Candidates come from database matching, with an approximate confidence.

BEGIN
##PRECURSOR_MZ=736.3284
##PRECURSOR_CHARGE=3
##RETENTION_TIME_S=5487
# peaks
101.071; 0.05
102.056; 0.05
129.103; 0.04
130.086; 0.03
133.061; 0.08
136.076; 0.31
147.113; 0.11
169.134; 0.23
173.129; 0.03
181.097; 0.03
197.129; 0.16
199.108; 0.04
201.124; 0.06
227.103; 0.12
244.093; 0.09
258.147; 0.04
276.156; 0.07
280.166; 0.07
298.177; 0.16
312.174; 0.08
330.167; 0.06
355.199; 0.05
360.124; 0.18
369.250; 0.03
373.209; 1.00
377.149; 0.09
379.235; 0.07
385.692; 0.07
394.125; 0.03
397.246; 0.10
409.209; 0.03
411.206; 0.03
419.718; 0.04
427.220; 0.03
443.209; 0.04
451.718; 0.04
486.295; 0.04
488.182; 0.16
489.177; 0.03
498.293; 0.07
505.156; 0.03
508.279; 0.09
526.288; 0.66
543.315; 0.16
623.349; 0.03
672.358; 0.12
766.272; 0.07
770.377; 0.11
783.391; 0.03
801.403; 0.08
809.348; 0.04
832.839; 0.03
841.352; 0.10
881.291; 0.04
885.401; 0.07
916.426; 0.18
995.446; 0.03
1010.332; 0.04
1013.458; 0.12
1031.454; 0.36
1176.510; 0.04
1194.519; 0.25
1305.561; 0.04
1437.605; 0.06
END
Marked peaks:
373.209 → y3
526.288 → b5
1031.454 → y9
136.076 → imm Y
1194.519 → y10
169.134 → a2
360.124 → internal PM(ox)D
916.426 → y8
543.315 → y5
298.177 → b3
197.129 → b2
488.182 → internal PM(ox)DQ
227.103 → internal EP
672.358 → y6
1013.458 → b9
147.113 → y1
770.377 → b7
841.352 → y14++
397.246 → b4
508.279 → b5-H2O
244.093 → internal DQ
801.403 → y7
498.293 → a5
379.235 → b4-H2O
276.156 → y2
885.401 → b8
280.166 → b3-H2O
766.272 → internal PM(ox)DQYD
1437.605 → y12
201.124 → internal VT
330.167 → internal TVE
355.199 → y3-H2O
101.071 → imm Q
102.056 → imm E
129.103 → y1-H2O
486.295 → y4
1305.561 → y11-NH3
199.108 → internal EP-CO
258.147 → y2-H2O
809.348 → y14-CH4SO++
832.839 → y14-NH3++
130.086 → y1-NH3
369.250 → a4
173.129 → internal VT-CO
783.391 → y7-H2O
427.220 → internal TVEP
394.125 → internal YDD
995.446 → b9-H2O
Plausible peptides:
* PVTVEPM(ox)DQYDDEEGLPEK	high, 99%
Calculated mass: 2205.9624 Da; Mass error: +0.5 ppm; Bond coverage: 16 of 18; Observed mass: 2205.963 Da

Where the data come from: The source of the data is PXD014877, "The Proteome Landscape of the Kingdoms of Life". Experimental condition: organism: Gallus gallus; fraction: high-pH fraction 7. Proteins were proteolysed with trypsin. Measured on Q Exactive (HCD).